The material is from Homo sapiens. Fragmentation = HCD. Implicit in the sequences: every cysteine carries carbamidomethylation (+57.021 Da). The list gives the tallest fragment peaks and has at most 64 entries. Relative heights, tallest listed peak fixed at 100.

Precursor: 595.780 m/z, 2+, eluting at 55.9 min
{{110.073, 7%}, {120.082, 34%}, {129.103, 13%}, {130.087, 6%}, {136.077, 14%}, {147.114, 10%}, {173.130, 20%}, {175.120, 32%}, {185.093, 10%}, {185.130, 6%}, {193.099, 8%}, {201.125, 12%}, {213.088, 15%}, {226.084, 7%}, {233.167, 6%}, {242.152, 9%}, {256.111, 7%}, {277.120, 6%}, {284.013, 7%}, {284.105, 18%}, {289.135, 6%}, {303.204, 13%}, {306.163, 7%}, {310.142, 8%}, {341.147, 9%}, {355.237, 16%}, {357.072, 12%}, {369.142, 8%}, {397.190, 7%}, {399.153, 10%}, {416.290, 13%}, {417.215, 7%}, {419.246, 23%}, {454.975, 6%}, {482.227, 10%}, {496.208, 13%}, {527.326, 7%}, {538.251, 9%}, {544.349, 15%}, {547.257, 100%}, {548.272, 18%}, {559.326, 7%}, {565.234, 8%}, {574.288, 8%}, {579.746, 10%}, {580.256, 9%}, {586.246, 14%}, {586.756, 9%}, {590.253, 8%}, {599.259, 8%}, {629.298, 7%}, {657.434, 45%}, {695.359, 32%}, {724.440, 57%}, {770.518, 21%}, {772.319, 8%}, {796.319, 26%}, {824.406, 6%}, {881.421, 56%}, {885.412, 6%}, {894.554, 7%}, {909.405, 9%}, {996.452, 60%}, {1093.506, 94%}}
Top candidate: PPDGEFELMR
Conf.: 0.99
Monoisotopic mass: 1189.5438 Da
Explained intensity: 50%
Bonds covered: 8 of 9
Residues whose order the peaks leave open: F6-E7
Marked peaks: 175.120 y1 | 306.163 y2 | 419.246 y3 | 695.359 y5 | 824.406 y6 | 881.421 y7 | 996.452 y8 | 1093.506 y9 | 547.257 y9++ | 310.142 b3 | 496.208 b5 | 772.319 b7 | 885.412 b8 | 289.135 y2-NH3 | 538.251 y9-H2O++ | 185.093 int. PD-CO | 213.088 int. PD | 277.120 int. EF | 399.153 int. PDGE | 120.082 imm. F